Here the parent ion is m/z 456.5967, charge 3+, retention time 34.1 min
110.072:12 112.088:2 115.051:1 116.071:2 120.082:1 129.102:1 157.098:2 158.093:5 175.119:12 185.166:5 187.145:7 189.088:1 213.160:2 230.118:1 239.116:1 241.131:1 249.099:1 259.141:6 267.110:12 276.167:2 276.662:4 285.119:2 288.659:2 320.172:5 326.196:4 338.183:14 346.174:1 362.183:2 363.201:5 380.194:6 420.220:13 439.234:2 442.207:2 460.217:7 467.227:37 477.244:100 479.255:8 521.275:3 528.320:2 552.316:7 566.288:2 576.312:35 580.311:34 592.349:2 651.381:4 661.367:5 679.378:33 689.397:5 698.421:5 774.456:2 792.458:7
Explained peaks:
mz,ion
175.119,y1
276.167,y2
363.201,y3
420.220,y4
477.244,y5
576.312,y6
288.659,y6 2+
689.397,y7
338.183,b3
467.227,b4
580.311,b5
679.378,b6
792.458,b7
158.093,y1-NH3
259.141,y2-NH3
346.174,y3-NH3
460.217,y5-NH3
230.118,y5-H2O 2+
320.172,b3-H2O
661.367,b6-H2O
774.456,b7-H2O
439.234,a4
552.316,a5
651.381,a6
115.051,internal GG
129.102,internal VG-CO
157.098,internal VG
185.166,internal IV-CO
189.088,internal ST
213.160,internal IV
239.116,internal HE-CO
249.099,internal HE-H2O
267.110,internal HE
362.183,internal IHE-H2O
380.194,internal IHE
110.072,immonium H
112.088,immonium R-NH3
Leading candidate: SIHEIVLVGGSTR
How sure: secure, 99%
Chemical formula: C59H102N18O19 | Monoisotopic mass: 1366.7569 Da | Explained intensity: 90% | Backbone bonds with an ion: 10 of 12 | Protein: Heat shock cognate 70 kDa protein 1 (hspB, P36415) | Position in protein: 328-340 | Species: Dictyostelium discoideum | Precursor neutral mass: 1366.768 Da | Order taken from the database: S1-H3

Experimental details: The sample originates from Dictyostelium discoideum. The digesting enzyme was trypsin. Instrument used: Q Exactive. Fragmentation used: HCD.